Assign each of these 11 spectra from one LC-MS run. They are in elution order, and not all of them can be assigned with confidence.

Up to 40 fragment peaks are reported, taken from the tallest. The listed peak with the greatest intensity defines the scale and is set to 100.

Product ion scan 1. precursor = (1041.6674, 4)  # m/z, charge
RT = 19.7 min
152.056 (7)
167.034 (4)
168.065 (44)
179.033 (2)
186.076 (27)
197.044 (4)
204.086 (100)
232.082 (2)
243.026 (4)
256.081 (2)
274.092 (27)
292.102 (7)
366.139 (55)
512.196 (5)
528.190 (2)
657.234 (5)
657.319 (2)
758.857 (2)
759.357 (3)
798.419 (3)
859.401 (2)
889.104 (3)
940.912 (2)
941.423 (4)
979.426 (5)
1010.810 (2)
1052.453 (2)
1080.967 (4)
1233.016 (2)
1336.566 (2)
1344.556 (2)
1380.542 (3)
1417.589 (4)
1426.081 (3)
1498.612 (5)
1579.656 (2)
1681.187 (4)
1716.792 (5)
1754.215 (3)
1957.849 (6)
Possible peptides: no confident match

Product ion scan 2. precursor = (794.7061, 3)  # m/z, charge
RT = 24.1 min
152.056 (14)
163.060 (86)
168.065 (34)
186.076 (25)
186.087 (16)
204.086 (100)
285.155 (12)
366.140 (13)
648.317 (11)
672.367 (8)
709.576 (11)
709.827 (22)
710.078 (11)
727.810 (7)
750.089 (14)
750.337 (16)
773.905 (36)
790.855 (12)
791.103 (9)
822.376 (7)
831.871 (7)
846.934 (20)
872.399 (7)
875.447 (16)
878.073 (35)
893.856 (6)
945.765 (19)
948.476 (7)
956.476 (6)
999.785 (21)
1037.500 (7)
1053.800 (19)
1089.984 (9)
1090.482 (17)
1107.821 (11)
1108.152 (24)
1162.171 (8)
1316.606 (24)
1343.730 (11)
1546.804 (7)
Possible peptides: unknown

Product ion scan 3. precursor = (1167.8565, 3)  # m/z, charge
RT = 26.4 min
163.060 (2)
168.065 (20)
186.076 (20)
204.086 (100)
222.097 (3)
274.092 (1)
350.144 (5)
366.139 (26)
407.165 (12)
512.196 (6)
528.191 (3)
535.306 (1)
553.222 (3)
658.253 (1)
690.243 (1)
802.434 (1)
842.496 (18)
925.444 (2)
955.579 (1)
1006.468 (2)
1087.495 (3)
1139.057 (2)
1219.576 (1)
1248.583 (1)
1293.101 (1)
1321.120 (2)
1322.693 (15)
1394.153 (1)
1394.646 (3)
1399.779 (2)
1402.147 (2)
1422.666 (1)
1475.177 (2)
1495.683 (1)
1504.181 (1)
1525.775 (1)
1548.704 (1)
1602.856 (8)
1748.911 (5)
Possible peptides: {"ASNATLPPITVTSK with an N-glycan of about 2102 Da, composition not settled": "90%"}
Peak annotations:
163.060 (2) [unknown]
168.065 (20) [HexNAc-2H2O oxonium]
186.076 (20) [HexNAc-H2O oxonium]
204.086 (100) [HexNAc oxonium]
222.097 (3) [unknown]
274.092 (1) [unknown]
350.144 (5) [unknown]
366.139 (26) [HexHexNAc oxonium]
407.165 (12) [unknown]
512.196 (6) [HexHexNAcFuc oxonium]
528.191 (3) [Hex2HexNAc oxonium]
535.306 (1) [y(5)]
553.222 (3) [unknown]
658.253 (1) [unknown]
690.243 (1) [unknown]
802.434 (1) [unknown]
842.496 (18) [y(8)]
925.444 (2) [unknown]
955.579 (1) [y(9)]
1006.468 (2) [unknown]
1087.495 (3) [unknown]
1139.057 (2) [unknown]
1219.576 (1) [unknown]
1248.583 (1) [unknown]
1293.101 (1) [unknown]
1321.120 (2) [unknown]
1322.693 (15) [unknown]
1394.153 (1) [unknown]
1394.646 (3) [unknown]
1399.779 (2) [Y0]
1402.147 (2) [unknown]
1422.666 (1) [unknown]
1475.177 (2) [unknown]
1495.683 (1) [unknown]
1504.181 (1) [unknown]
1525.775 (1) [unknown]
1548.704 (1) [unknown]
1602.856 (8) [Y1]
1748.911 (5) [Y1+Fuc]

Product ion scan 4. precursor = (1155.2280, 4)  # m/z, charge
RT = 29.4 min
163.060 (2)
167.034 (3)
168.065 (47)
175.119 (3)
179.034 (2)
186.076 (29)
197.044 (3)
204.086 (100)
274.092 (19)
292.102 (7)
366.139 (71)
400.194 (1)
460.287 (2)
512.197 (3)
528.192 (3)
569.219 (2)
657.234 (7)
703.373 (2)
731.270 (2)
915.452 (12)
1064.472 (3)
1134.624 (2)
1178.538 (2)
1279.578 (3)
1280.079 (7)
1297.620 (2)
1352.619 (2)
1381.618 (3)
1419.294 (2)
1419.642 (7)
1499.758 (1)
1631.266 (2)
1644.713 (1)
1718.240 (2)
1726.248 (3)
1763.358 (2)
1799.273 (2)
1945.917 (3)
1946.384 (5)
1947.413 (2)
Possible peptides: {"GLTFQQN[+2262.8143]ASSM[+15.9949]C[+57.0215]VPDQDTAIR": "90%"}
Peak annotations:
163.060 (2) [unknown]
167.034 (3) [unknown]
168.065 (47) [HexNAc-2H2O oxonium]
175.119 (3) [y(1)]
179.034 (2) [unknown]
186.076 (29) [HexNAc-H2O oxonium]
197.044 (3) [unknown]
204.086 (100) [HexNAc oxonium]
274.092 (19) [NeuAc-H2O oxonium]
292.102 (7) [NeuAc oxonium]
366.139 (71) [HexHexNAc oxonium]
400.194 (1) [unknown]
460.287 (2) [y(4)]
512.197 (3) [HexHexNAcFuc oxonium]
528.192 (3) [Hex2HexNAc oxonium]
569.219 (2) [unknown]
657.234 (7) [HexHexNAcNeuAc oxonium]
703.373 (2) [y(6)]
731.270 (2) [unknown]
915.452 (12) [y(8)]
1064.472 (3) [unknown]
1134.624 (2) [unknown]
1178.538 (2) [unknown]
1279.578 (3) [Y1^2]
1280.079 (7) [Y1^2+i]
1297.620 (2) [unknown]
1352.619 (2) [Y1+Fuc^2]
1381.618 (3) [unknown]
1419.294 (2) [unknown]
1419.642 (7) [unknown]
1499.758 (1) [unknown]
1631.266 (2) [unknown]
1644.713 (1) [unknown]
1718.240 (2) [unknown]
1726.248 (3) [unknown]
1763.358 (2) [unknown]
1799.273 (2) [unknown]
1945.917 (3) [unknown]
1946.384 (5) [unknown]
1947.413 (2) [unknown]

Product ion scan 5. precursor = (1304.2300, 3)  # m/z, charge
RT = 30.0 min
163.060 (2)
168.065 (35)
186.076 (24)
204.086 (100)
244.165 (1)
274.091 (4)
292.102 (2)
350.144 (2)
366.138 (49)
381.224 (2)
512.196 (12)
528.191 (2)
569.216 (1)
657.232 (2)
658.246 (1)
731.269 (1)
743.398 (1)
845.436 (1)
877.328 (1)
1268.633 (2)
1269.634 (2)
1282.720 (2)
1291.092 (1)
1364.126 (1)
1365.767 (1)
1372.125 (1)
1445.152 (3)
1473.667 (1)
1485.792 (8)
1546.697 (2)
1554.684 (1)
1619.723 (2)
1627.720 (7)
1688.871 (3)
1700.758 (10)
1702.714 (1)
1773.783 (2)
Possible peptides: {"AEFN[+2627.9465]ITLIHPK": "90%"}
Peak annotations:
163.060 (2) [unknown]
168.065 (35) [HexNAc-2H2O oxonium]
186.076 (24) [HexNAc-H2O oxonium]
204.086 (100) [HexNAc oxonium]
244.165 (1) [y(2)]
274.091 (4) [NeuAc-H2O oxonium]
292.102 (2) [NeuAc oxonium]
350.144 (2) [unknown]
366.138 (49) [HexHexNAc oxonium]
381.224 (2) [y(3)]
512.196 (12) [HexHexNAcFuc oxonium]
528.191 (2) [Hex2HexNAc oxonium]
569.216 (1) [unknown]
657.232 (2) [HexHexNAcNeuAc oxonium]
658.246 (1) [unknown]
731.269 (1) [unknown]
743.398 (1) [Y1^2]
845.436 (1) [unknown]
877.328 (1) [unknown]
1268.633 (2) [unknown]
1269.634 (2) [unknown]
1282.720 (2) [Y0]
1291.092 (1) [unknown]
1364.126 (1) [unknown]
1365.767 (1) [unknown]
1372.125 (1) [unknown]
1445.152 (3) [unknown]
1473.667 (1) [unknown]
1485.792 (8) [Y1]
1546.697 (2) [unknown]
1554.684 (1) [unknown]
1619.723 (2) [unknown]
1627.720 (7) [unknown]
1688.871 (3) [Y2]
1700.758 (10) [unknown]
1702.714 (1) [unknown]
1773.783 (2) [unknown]

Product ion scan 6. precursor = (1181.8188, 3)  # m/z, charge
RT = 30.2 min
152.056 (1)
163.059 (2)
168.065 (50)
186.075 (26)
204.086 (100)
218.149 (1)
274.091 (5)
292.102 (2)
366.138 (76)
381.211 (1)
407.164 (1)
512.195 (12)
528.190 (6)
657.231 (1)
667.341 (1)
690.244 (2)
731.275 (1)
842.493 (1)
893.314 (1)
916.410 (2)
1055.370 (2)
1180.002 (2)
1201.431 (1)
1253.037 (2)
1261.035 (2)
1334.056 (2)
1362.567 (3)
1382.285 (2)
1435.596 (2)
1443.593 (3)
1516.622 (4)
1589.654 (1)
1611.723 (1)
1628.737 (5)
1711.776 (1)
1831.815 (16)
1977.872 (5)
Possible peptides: {"VDLEDFENNTAYAK with an N-glycan of about 1915 Da, composition not settled": "90%"}
Peak annotations:
152.056 (1) [unknown]
163.059 (2) [unknown]
168.065 (50) [HexNAc-2H2O oxonium]
186.075 (26) [HexNAc-H2O oxonium]
204.086 (100) [HexNAc oxonium]
218.149 (1) [y(2)]
274.091 (5) [unknown]
292.102 (2) [unknown]
366.138 (76) [HexHexNAc oxonium]
381.211 (1) [y(3)]
407.164 (1) [unknown]
512.195 (12) [HexHexNAcFuc oxonium]
528.190 (6) [Hex2HexNAc oxonium]
657.231 (1) [unknown]
667.341 (1) [y(6)]
690.244 (2) [unknown]
731.275 (1) [unknown]
842.493 (1) [unknown]
893.314 (1) [unknown]
916.410 (2) [Y1^2]
1055.370 (2) [unknown]
1180.002 (2) [Y4^2]
1201.431 (1) [unknown]
1253.037 (2) [unknown]
1261.035 (2) [Y5^2]
1334.056 (2) [unknown]
1362.567 (3) [unknown]
1382.285 (2) [unknown]
1435.596 (2) [unknown]
1443.593 (3) [unknown]
1516.622 (4) [unknown]
1589.654 (1) [unknown]
1611.723 (1) [unknown]
1628.737 (5) [Y0]
1711.776 (1) [unknown]
1831.815 (16) [Y1]
1977.872 (5) [Y1+Fuc]

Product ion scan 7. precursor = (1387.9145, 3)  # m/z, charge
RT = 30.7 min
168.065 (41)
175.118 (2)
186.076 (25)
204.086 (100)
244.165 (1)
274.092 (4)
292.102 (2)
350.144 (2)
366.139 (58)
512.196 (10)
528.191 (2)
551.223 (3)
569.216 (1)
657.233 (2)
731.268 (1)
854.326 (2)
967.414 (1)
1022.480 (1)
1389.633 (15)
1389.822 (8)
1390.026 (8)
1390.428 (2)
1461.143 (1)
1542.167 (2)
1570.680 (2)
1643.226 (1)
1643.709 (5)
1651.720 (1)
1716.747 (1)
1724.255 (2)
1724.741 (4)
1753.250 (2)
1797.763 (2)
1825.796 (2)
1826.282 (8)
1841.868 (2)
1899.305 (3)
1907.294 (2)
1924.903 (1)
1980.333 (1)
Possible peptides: unassigned

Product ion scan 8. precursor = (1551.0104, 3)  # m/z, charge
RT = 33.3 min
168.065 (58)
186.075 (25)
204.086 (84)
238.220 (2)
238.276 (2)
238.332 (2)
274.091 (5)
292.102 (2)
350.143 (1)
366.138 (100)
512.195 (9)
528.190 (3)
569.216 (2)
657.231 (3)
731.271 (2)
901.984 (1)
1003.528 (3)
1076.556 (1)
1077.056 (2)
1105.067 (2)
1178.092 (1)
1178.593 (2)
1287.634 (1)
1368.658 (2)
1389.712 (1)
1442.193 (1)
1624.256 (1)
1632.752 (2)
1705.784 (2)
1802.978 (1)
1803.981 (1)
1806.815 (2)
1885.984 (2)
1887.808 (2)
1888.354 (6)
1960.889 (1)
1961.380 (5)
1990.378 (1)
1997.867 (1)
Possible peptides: unidentified

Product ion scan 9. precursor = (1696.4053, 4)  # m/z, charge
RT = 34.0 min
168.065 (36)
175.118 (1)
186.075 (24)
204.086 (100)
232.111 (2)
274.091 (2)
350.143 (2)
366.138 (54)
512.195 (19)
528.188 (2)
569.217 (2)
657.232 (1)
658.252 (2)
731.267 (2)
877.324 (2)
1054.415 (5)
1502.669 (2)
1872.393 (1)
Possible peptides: unidentified

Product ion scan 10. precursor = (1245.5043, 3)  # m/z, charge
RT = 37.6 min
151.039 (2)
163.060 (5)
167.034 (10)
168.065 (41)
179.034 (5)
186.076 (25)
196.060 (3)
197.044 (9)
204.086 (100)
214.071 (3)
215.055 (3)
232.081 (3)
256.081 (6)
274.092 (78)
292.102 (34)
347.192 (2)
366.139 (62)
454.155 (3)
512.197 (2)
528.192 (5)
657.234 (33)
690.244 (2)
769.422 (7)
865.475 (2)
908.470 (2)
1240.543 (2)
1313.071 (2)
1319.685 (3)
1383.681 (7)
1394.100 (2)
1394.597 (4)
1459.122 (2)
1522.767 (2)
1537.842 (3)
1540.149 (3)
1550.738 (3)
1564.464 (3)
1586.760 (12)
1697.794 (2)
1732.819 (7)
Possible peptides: unassigned

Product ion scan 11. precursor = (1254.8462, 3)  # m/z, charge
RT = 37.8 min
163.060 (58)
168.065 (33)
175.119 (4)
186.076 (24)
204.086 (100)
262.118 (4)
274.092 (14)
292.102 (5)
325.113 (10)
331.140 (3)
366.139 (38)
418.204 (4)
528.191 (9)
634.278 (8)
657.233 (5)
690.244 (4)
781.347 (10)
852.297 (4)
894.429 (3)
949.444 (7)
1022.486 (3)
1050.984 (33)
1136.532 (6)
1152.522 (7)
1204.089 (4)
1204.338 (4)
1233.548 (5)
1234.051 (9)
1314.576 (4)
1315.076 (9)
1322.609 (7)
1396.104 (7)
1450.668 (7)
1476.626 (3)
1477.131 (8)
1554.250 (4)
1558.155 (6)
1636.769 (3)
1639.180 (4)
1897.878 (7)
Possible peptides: {"NFSVQWNQIFSENER with an N-glycan of about 1865 Da, composition not settled": "90%"}
Peak annotations:
163.060 (58) [unknown]
168.065 (33) [HexNAc-2H2O oxonium]
175.119 (4) [y(1)]
186.076 (24) [HexNAc-H2O oxonium]
204.086 (100) [HexNAc oxonium]
262.118 (4) [b(2)]
274.092 (14) [unknown]
292.102 (5) [unknown]
325.113 (10) [unknown]
331.140 (3) [b(3)-H2O]
366.139 (38) [HexHexNAc oxonium]
418.204 (4) [y(3)]
528.191 (9) [Hex2HexNAc oxonium]
634.278 (8) [y(5)]
657.233 (5) [unknown]
690.244 (4) [unknown]
781.347 (10) [y(6)]
852.297 (4) [unknown]
894.429 (3) [y(7)]
949.444 (7) [Y0^2]
1022.486 (3) [y(8)]
1050.984 (33) [Y1^2]
1136.532 (6) [y(9)]
1152.522 (7) [Y2^2]
1204.089 (4) [unknown]
1204.338 (4) [unknown]
1233.548 (5) [Y3^2]
1234.051 (9) [Y3^2+i]
1314.576 (4) [Y4^2]
1315.076 (9) [Y4^2+i]
1322.609 (7) [y(10)]
1396.104 (7) [unknown]
1450.668 (7) [y(11)]
1476.626 (3) [unknown]
1477.131 (8) [unknown]
1554.250 (4) [unknown]
1558.155 (6) [unknown]
1636.769 (3) [y(13)]
1639.180 (4) [unknown]
1897.878 (7) [Y0]

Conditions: Protein digestion was performed with trypsin. MS2 fragmentation method: HCD.